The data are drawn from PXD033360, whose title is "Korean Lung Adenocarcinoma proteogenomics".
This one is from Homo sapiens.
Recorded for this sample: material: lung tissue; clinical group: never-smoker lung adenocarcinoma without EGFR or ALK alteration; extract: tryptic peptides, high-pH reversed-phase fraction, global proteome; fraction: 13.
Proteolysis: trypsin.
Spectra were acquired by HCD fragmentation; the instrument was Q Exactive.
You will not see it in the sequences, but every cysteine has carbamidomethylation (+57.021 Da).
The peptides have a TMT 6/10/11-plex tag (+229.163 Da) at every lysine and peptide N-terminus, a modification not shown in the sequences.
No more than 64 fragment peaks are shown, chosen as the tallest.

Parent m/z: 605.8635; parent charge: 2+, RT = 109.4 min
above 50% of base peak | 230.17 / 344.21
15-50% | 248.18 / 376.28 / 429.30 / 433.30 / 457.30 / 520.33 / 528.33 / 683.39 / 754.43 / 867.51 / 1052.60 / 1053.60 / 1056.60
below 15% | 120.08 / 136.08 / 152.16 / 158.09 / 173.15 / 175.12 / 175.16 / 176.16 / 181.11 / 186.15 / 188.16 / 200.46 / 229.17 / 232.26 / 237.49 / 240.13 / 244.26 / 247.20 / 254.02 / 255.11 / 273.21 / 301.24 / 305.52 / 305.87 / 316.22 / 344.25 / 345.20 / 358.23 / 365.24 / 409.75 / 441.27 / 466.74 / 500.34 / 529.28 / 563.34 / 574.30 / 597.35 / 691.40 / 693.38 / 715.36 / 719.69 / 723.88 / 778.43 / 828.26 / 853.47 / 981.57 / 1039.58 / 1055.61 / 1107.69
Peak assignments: y1 at 376.28, y2 at 433.30, y3 at 520.33, y4 at 683.39, y5 at 754.43, y6 at 867.51, b1 at 344.21, b2 at 457.30, b3 at 528.33, b4 at 691.40, b5 at 778.43, a1 at 316.22, a2 at 429.30, a3 at 500.34, p-NH3^2 at 597.35, imm(Y) at 136.08, intact tag at 230.17
Potential peptides:
* NLAYSGK: 0.99
Mods: only the fixed ones | Formula: C49[13C]8H93N11[15N]2O15 | Mass error: +0.1 ppm | Explained intensity: 65% | Bonds covered: 6 of 6 | Source protein: 26S proteasome non-ATPase regulatory subunit 10 (PSMD10, O75832) | Neutral mass: 1209.712 Da | Peptide ends: one end was not made by the enzyme | Residues whose order the peaks leave open: none